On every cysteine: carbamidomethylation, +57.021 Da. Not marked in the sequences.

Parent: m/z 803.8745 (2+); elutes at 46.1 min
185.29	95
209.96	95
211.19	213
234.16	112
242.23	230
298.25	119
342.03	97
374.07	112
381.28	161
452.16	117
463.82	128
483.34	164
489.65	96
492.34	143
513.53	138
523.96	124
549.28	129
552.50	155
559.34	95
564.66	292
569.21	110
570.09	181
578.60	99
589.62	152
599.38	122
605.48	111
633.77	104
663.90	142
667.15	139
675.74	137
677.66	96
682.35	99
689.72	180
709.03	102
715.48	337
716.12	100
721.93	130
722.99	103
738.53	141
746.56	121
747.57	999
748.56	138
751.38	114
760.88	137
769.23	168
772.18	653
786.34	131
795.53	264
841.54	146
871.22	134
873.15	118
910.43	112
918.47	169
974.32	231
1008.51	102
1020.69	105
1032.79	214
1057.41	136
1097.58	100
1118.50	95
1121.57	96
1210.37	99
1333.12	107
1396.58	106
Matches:
* IPSGMFNNM[+15.9949]FAFSK (fairly high, 95%)
Molecular formula: C73H107N17O20S2; Theoretical neutral mass: 1605.7320 Da; Share of listed intensity explained: 26%; Bond coverage: 9 of 13; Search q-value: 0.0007; Observed mass: 1605.734 Da
Identified fragments: 211.19 b2 | 234.16 y2 | 298.25 b3 | 381.28 y3 | 452.16 y4 | 599.38 y5 | 605.48 a6 | 746.56 y6 | 747.57 y13^2 or b7 | 974.32 y8 | 1008.51 b9 | 1121.57 y9 | 1396.58 y12

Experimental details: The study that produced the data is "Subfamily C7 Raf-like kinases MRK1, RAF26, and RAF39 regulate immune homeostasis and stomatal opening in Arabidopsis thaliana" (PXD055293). The sample was prepared from Arabidopsis thaliana. Affinity proteomics to find proteins associated with the calcium-dependent protein kinase CPK28 in Arabidopsis. YFP-tagged CPK28 was immunoprecipitated from complementing transgenic lines and compared with control baits CPK5-YFP, NSL1-YFP and Lti6B-GFP across three independent experimental replicates. Recorded for this sample: extract: anti-GFP immunoprecipitation. Proteins were proteolysed with trypsin. Spectra were acquired on Orbitrap Fusion. Fragment masses are of low resolution, good to about 0.5 m/z.